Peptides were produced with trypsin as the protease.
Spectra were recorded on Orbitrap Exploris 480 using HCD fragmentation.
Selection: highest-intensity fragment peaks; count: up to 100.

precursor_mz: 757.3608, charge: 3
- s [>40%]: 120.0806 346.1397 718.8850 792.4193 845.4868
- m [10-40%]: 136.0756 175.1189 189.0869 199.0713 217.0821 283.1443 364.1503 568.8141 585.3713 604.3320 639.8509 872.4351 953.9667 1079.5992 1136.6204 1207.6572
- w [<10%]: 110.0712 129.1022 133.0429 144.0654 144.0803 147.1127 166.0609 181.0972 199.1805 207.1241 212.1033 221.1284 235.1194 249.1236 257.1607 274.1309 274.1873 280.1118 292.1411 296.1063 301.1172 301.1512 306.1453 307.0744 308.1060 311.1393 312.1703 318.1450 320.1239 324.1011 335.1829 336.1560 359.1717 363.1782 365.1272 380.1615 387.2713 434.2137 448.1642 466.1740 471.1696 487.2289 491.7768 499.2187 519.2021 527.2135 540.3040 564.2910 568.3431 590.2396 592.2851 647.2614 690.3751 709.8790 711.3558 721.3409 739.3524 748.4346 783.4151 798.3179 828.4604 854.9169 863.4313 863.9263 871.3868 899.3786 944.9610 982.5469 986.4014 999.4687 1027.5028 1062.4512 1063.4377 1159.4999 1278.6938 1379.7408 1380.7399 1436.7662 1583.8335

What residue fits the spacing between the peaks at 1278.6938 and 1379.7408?
The gap amounts to 101.0470; the matching residue is threonine (T) at residue mass 101.0477.

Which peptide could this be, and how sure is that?
DTFYC(cam)FGTAAGPHPYPTIVR, near certain

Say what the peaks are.
imm(H) (110.0712), imm(F) (120.0806), imm(C(cam)) (133.0429), imm(Y) (136.0756), y1 (175.1189), a2 (189.0869), b2-H2O (199.0713), internal-PH-CO (207.1241), b2 (217.0821), internal-TF-CO (221.1284), internal-PH (235.1194), internal-TF (249.1236), y2-NH3 (257.1607), y2 (274.1873), internal-C(cam)F-CO (280.1118), internal-FY-CO (283.1443), internal-GPH (292.1411), internal-YC(cam)-CO (296.1063), internal-GTAA (301.1512), internal-FGT (306.1453), internal-C(cam)F (308.1060), internal-FY (311.1393), internal-YC(cam) (324.1011), a3 (336.1560), b3-H2O (346.1397), internal-AGPH (363.1782), b3 (364.1503), internal-C(cam)FG (365.1272), y3 (387.2713), internal-C(cam)FGT (466.1740), internal-FYC(cam) (471.1696), y8 2+ (491.7768), a4 (499.2187), b4 (527.2135), y9 2+ (540.3040), y5-NH3 (568.3431), y10 2+ (568.8141), y5 (585.3713), internal-PHPYP (592.2851), y11 2+ (604.3320), y12 2+ (639.8509), y13 2+ (690.3751), y14-H2O 2+ (709.8790), y14 2+ (718.8850), y6 (748.4346), y15-H2O 2+ (783.4151), y15 2+ (792.4193), y7-NH3 (828.4604), y7 (845.4868), y16-H2O 2+ (863.4313), y16-NH3 2+ (863.9263), y16 2+ (872.4351), y17-H2O 2+ (944.9610), y17 2+ (953.9667), y8 (982.5469), y18 2+ (1027.5028), y9 (1079.5992), y10 (1136.6204), y11 (1207.6572), y12 (1278.6938), y13 (1379.7408), y13 isotope (1380.7399), y14 (1436.7662), y15 (1583.8335)

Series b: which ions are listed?
b2, b3 and b4.

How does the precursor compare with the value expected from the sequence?
With a calculated m/z of 757.3615, the error comes to -0.9 ppm.

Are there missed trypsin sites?
None.